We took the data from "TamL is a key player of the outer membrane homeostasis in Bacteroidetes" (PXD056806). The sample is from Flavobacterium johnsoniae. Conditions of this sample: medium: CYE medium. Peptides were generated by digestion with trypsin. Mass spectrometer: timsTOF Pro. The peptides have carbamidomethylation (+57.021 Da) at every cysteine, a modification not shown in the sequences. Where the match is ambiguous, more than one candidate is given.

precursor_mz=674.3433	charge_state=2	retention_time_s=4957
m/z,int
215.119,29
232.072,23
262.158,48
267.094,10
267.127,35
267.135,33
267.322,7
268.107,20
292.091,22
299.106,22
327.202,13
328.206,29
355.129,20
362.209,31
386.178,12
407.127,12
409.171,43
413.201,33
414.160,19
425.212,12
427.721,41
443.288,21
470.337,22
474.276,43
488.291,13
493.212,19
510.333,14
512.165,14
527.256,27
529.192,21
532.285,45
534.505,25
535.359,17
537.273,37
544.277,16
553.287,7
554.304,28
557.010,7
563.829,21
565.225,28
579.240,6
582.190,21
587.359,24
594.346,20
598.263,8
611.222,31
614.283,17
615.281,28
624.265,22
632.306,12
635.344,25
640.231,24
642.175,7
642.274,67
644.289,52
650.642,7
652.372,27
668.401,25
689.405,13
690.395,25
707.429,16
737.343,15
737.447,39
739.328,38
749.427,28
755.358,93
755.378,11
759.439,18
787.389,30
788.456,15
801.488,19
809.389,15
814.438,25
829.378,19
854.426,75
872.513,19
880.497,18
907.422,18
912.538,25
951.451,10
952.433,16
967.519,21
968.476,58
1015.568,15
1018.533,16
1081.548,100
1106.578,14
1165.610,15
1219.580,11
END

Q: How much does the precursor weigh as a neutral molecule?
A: Neutral mass = 2 × (m/z − 1.00728) = 1346.672 Da.

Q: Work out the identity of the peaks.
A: 267.135 y2, 327.202 internal-LVN, 362.209 y3-H2O, 414.160 b4, 512.165 b5-NH3, 529.192 b5, 614.283 a6, 624.265 b6-H2O, 642.274 b6, 652.372 internal-PDLLVN, 737.343 b7-H2O, 755.358 b7, 801.488 y7-H2O, 854.426 b8, 951.451 b9-NH3, 968.476 b9, 1081.548 b10

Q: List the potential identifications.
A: SDNPDLLVNIFT
Certainty: firm

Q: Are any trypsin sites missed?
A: Zero missed sites.